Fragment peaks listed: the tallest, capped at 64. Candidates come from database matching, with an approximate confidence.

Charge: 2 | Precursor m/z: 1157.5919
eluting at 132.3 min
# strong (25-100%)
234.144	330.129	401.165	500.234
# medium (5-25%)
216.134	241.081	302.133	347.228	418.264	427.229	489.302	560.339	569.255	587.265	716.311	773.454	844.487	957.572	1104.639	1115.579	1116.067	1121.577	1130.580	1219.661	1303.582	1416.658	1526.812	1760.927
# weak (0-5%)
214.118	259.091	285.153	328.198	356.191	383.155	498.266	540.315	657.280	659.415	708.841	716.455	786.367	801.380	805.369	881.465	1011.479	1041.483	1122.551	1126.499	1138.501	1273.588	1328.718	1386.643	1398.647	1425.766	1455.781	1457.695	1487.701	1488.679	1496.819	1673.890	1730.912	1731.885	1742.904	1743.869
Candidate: [Carbamidomethyl]-M[Oxidation]TDAAVSFAKDFLAGGVAAAISK (prob. 0.50); else M[Oxidation]TDAAVSFAK[Carbamidomethyl]DFLAGGVAAAISK (prob. 0.20); else none of these (prob. 0.30)
The peaks do not settle the modification site.
Fragment ions for the first candidate: y2 (234.144), y9 (773.454), y4 (418.264), y10 (844.487), y13 (1219.661), y3 (347.228), y6 (560.339), y5 (489.302), y12 (1104.639), y11 (957.572), y2-H2O (216.134), internal-GGV (214.118), internal-AGGV (285.153)

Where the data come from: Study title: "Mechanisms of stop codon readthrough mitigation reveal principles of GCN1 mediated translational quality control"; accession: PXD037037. Species in the dataset: Caenorhabditis elegans and Homo sapiens. Cleaved with trypsin. Which instrument and fragmentation? Q Exactive HF and HCD.